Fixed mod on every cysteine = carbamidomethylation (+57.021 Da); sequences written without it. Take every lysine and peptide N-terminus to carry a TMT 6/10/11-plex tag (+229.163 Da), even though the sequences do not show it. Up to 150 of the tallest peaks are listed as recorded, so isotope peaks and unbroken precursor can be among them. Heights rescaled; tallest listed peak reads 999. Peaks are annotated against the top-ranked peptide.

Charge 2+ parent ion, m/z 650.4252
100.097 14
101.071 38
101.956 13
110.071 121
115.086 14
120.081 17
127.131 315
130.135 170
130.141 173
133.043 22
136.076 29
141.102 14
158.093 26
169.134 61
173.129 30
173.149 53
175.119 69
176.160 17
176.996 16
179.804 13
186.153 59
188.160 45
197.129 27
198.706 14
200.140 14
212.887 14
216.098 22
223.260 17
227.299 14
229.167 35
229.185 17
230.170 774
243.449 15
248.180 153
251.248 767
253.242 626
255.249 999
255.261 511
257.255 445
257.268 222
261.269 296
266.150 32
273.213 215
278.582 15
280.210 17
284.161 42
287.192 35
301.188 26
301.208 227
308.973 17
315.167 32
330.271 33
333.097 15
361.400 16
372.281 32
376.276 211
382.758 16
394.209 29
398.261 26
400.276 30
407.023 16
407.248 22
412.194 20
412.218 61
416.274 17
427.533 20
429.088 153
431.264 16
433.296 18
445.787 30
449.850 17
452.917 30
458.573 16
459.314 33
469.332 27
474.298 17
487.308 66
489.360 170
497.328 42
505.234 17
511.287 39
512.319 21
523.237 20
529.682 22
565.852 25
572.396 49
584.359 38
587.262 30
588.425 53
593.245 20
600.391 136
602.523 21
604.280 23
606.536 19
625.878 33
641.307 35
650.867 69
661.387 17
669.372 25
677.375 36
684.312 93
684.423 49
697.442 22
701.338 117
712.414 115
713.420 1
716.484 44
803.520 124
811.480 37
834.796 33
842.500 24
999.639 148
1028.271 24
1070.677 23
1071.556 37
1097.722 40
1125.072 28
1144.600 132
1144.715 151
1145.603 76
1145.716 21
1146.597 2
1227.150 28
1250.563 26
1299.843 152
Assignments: whole tag (230.170) | reporter (127.131) | b1 (301.208) | a1 (273.213) | y1 (376.276) | reporter (130.141) | y2 (489.360) | reporter (130.135) | precursor (1299.843) | y7 (999.639) | y5 (803.520) | b5 (712.414) | y3 (588.425) | a5 (684.423) | y4 (716.484) | b3 (497.328) | imm(Q) (101.071) | b4 (584.359) | b6 (811.480) | a3 (469.332) | b2 (398.261) | b5 M+1 (713.420)
Assignment: APVSQVLK [0.99]
Chemical formula: C54[13C]8H108N12[15N]2O15
Share of listed intensity explained: 30%
Bond coverage: 7 of 7
Protein match: Tetraspanin (A0A3Q2DUZ6)
Position in protein: 146-153
Organism: Cyprinodon variegatus
Observed mass: 1298.836 Da

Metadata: The specimen is from Cyprinodon variegatus. Recorded for this sample: run type: fraction series; material: liver; sex: male; TMT mix: 5 ethinyl estradiol 100 ng/L pools and 5 solvent control (DMSO) pools; time: 7 days exposure. The proteins were cleaved with trypsin. What were the spectra measured on? LTQ Orbitrap Elite.